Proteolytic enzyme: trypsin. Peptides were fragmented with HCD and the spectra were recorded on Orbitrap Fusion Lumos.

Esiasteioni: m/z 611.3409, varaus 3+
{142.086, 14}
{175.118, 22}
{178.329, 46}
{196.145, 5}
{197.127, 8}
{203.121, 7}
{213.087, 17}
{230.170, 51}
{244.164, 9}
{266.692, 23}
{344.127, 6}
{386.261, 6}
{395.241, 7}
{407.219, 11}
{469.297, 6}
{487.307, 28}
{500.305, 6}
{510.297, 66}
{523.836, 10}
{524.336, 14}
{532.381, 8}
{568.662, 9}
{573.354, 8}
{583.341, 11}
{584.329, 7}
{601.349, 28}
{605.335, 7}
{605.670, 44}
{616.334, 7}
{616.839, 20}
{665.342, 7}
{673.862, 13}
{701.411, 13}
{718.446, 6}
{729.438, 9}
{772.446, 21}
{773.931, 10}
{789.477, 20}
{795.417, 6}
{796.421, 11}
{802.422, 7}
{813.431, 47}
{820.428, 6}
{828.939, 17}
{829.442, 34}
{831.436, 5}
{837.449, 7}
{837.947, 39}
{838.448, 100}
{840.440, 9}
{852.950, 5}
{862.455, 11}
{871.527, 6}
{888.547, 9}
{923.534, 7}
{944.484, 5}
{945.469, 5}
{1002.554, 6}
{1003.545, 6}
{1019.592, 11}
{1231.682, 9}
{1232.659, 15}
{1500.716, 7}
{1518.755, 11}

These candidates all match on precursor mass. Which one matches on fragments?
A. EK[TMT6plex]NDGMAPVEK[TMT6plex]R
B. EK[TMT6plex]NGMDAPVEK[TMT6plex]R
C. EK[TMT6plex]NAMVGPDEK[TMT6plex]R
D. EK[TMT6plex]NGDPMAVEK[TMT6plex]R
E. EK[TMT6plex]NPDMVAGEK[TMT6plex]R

It's E: EK[TMT6plex]NPDMVAGEK[TMT6plex]R. In terms of matched b and y ions, the counts are 8 for A, 8 for B, 8 for C, 8 for D and 17 for E.

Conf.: very strong
Peak labels: 510.297 [y7 2+] | 230.170 [cleaved tag] | 813.431 [b5] | 605.670 [p-NH3 3+] | 829.442 [b11 2+] | 487.307 [b2] | 601.349 [b3] | 266.692 [y2 2+] | 175.118 [y1] | 772.446 [y5-NH3] | 789.477 [y5] | 213.087 [internal PD] | 701.411 [y4-NH3] | 407.219 [b5 2+] | 583.341 [b3-H2O] | 1019.592 [y7] | 888.547 [y6] | 1231.682 [y9] | 532.381 [y2] | 573.354 [a3] | 584.329 [b3-NH3] | 605.335 [p-H2O 3+] | 616.334 [y9 2+] | 395.241 [y5 2+] | 718.446 [y4] | 1002.554 [y7-NH3] | 795.417 [b5-H2O] | 469.297 [b2-H2O] | 344.127 [internal PDM] | 871.527 [y6-NH3] | 944.484 [b6]